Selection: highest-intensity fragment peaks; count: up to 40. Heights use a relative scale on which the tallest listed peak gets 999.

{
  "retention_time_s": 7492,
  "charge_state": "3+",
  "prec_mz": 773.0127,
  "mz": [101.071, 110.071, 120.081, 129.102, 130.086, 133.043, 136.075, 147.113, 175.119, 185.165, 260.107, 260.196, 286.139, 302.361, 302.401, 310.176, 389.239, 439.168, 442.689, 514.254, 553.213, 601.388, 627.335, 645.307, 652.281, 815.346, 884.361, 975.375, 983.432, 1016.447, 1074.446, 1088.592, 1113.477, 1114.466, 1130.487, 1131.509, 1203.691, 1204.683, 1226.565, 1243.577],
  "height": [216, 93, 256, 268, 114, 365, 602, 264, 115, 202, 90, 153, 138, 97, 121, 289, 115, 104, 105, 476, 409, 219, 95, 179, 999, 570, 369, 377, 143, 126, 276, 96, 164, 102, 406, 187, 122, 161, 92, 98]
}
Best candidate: [Formyl]-SWHNVYC[Carbamidomethyl]VINNQEMGFYK
Confidence: likely, 70%
Alternative assignments: S[Formyl]WHNVYC[Carbamidomethyl]VINNQEMGFYK - unlikely, 20%; anything else - unlikely, 10%
Neutral mass: 2316.016 Da
Explained peaks for the first candidate:
  101.071 Q immonium
  110.071 H immonium
  120.081 F immonium
  129.102 y1-H2O
  130.086 y1-NH3
  133.043 C(cam) immonium
  136.075 Y immonium
  147.113 y1
  260.107 internal C[Carbamidomethyl]V
  310.176 y2
  439.168 b3
  553.213 b4
  645.307 y5
  652.281 b5
  815.346 b6
  975.375 b7
  1016.447 y8
  1074.446 b8
  1113.477 y9-NH3
  1114.466 y9-NH3 isotope
  1130.487 y9
  1131.509 y9 isotope
  1226.565 y10-NH3
  1243.577 y10

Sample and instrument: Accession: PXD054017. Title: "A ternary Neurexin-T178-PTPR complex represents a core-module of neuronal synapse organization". Species in the dataset: Mus musculus and Rattus norvegicus. Sample conditions: material: brain membrane fraction; treatment: none (input membranes); method: Q Exactive HF-X, HCD top25. Digest: trypsin. Note that fragmentation was by HCD.